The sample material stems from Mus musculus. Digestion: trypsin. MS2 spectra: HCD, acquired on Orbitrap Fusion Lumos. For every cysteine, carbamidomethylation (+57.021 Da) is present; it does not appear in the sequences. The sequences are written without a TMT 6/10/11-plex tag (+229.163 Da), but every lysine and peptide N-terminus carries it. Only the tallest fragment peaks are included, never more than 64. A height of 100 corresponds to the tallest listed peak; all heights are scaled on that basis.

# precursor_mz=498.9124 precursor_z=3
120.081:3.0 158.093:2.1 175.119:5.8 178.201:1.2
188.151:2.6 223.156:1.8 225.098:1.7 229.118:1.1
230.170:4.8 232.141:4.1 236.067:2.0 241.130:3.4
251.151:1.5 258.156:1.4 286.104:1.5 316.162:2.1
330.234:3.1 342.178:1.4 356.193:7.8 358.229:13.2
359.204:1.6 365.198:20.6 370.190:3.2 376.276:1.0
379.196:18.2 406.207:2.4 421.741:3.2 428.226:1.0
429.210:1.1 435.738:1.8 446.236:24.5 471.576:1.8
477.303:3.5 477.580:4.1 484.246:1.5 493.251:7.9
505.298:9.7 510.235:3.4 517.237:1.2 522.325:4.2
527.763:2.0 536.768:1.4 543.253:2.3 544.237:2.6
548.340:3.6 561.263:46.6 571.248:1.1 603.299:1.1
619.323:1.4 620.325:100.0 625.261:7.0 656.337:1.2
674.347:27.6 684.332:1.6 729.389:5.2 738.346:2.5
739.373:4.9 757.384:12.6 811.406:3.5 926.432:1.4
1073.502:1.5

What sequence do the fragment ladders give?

Precursor neutral mass is 1493.715 Da (m/z 498.9124, charge state 3+).

y fragments, read from the C-terminus, starting with one water and one proton (19.018):
y1 175.119: +156.101 = R
y(n) 510.235: +335.116 = a stretch that the mass alone does not identify
y(n) 625.261: +115.026 = D
y(n) 738.346: +113.085 = L/I
How far from the last y ion to MH+? 756.38 = a stretch that the mass alone does not identify

b ladder, starting at 1.007 for a proton, read from the N-terminus:
b1 358.229: +357.222 = Q with the terminal +229.16
b2 505.298: +147.069 = F
b3 620.325: +115.027 = D
b4 757.384: +137.059 = H

From these steps alone: QFDHLD{335.116}R. I and L are not distinguished.

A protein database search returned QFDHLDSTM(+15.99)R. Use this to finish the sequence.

335.116: STM(+15.99), 335.115 by calculation
Whole peptide: calculated 1493.714 Da, measured 1493.715.

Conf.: near certain, 99%
Peak labels:
m/z 120.081: immonium F
m/z 158.093: y1-NH3
m/z 175.119: y1
m/z 223.156: internal HL-CO
m/z 229.118: internal LD
m/z 230.170: whole tag
m/z 251.151: internal HL
m/z 258.156: y2-CH4SO
m/z 330.234: a1
m/z 358.229: b1
m/z 359.204: y3-CH4SO
m/z 370.190: b4-H2O^2
m/z 379.196: b4^2
m/z 435.738: b5^2
m/z 446.236: y4-CH4SO
m/z 477.303: a2
m/z 477.580: prec-CH4SO^3
m/z 484.246: b6-H2O^2
m/z 493.251: b6^2
m/z 505.298: b2
m/z 510.235: y4
m/z 527.763: b7-H2O^2
m/z 536.768: b7^2
m/z 561.263: y5-CH4SO
m/z 603.299: b3-NH3
m/z 620.325: b3
m/z 625.261: y5
m/z 674.347: y6-CH4SO
m/z 729.389: a4
m/z 738.346: y6
m/z 739.373: b4-H2O
m/z 757.384: b4
m/z 811.406: y7-CH4SO
m/z 926.432: y8-CH4SO
m/z 1073.502: y9-CH4SO